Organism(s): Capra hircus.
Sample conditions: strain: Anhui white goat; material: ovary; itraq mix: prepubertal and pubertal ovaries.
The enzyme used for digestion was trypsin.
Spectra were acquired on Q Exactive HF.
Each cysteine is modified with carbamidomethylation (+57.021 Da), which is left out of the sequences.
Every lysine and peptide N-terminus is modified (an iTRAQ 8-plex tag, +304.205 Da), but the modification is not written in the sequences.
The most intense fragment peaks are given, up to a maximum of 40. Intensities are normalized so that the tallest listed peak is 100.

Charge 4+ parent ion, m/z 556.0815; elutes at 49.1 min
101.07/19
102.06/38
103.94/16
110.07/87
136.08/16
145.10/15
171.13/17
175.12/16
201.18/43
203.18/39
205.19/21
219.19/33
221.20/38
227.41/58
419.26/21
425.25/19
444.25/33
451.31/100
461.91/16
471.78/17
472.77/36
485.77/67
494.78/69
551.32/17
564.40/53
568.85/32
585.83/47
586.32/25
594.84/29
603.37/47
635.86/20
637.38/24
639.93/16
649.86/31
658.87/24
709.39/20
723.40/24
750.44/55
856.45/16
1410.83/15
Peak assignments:
m/z 451.31: y1+
m/z 564.40: y2+
m/z 419.26: b1+
m/z 603.37: b3+
m/z 750.44: b4+
m/z 444.25: b5++
m/z 494.78: b6++
m/z 551.32: b7++
m/z 594.84: b8++
m/z 658.87: b9++
m/z 723.40: b10++
m/z 485.77: b6-H2O++
m/z 585.83: b8-H2O++
m/z 586.32: b8-NH3++
m/z 649.86: b9-H2O++
m/z 101.07: imm Q
m/z 102.06: imm E
m/z 110.07: imm H
Ranked matches:
  NLAFHTLSQEVLLK	99%
Modified residues: only the fixed ones | Explained intensity: 59% | Bond coverage: 11 of 13 | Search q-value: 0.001 | Protein: Armadillo like helical domain containing 3 (ARMH3, A0A452FH31) | Location: 694-707 | Organism: Capra hircus | Neutral mass: 2220.297 Da | Residues whose order the peaks leave open: L2-A3, V11-L12